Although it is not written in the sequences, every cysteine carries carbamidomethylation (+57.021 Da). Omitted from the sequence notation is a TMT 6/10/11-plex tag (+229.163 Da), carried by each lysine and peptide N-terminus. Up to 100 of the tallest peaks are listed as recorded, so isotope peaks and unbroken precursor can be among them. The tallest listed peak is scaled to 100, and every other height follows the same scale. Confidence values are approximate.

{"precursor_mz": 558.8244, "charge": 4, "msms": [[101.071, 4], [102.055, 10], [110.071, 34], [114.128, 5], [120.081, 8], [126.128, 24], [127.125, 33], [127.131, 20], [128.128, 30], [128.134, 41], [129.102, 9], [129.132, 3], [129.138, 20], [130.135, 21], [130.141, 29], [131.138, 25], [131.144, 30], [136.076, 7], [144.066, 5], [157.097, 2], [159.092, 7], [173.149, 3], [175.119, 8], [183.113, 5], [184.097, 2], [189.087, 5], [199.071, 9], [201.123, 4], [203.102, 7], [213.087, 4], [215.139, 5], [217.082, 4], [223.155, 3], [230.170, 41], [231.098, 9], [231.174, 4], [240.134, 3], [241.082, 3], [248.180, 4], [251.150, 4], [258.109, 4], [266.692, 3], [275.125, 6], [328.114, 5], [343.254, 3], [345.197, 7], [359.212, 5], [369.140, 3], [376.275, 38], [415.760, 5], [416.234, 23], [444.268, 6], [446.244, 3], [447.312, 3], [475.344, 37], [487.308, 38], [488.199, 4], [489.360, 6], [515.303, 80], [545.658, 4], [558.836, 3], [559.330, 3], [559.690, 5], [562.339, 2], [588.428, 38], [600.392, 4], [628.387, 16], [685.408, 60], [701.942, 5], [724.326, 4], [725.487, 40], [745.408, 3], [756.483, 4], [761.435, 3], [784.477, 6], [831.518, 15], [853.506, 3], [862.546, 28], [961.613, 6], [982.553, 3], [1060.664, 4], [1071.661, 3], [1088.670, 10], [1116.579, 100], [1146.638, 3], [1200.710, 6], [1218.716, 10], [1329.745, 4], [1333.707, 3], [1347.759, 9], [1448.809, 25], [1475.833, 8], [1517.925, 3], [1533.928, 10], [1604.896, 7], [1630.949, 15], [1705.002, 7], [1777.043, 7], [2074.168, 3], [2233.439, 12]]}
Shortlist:
1. EGVIGVTEEQVHHIVK, 0.99
Formula: C94[13C]8H168N24[15N]2O29; Precursor mass error: +0.2 ppm; Matched intensity: 72%; Backbone bonds with an ion: 14 of 15; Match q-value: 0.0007; Taxon: Homo sapiens; Observed mass: 2231.268 Da; Order not shown by the fragments: E9-Q10
Fragment ions: Imm-Q at 101.07, Imm-E at 102.06, Imm-H at 110.07, tag reporter at 126.13, tag reporter at 127.13, tag reporter at 127.13, tag reporter at 128.13, tag reporter at 128.13, internal GV-CO at 129.10, tag reporter at 129.13, tag reporter at 129.14, tag reporter at 130.14, tag reporter at 130.14, tag reporter at 131.14, tag reporter at 131.14, internal GV at 157.10, internal VT-H2O at 183.11, internal VT at 201.12, internal TE-CO at 203.10, internal TE-H2O at 213.09, internal HI-CO at 223.16, whole tag at 230.17, internal TE at 231.10, whole tag isotope at 231.17, internal HI at 251.15, internal EQ at 258.11, internal HH at 275.13, b1 at 359.21, y1 at 376.28, b2 at 416.23, y2 at 475.34, a3 at 487.31, internal TEEQ at 488.20, b3 at 515.30, y3 at 588.43, a4 at 600.39, b4 at 628.39, b5 at 685.41, y4 at 725.49, a6 at 756.48, b6 at 784.48, y5 at 862.55, y6 at 961.61, y8-H2O at 1200.71, y8 at 1218.72, y9-H2O at 1329.75, y9 at 1347.76, y10 at 1448.81, y12 at 1604.90

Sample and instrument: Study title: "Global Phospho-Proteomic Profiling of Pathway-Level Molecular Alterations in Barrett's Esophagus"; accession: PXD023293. The biological material was derived from Homo sapiens. Sample details: material: esophageal biopsy; multiplexed: Barrett's esophagus, paired adjacent normal and non-Barrett's control biopsies. enzyme=trypsin. The instrument was Q Exactive HF-X. Note that fragments of known charge are reported as if singly charged.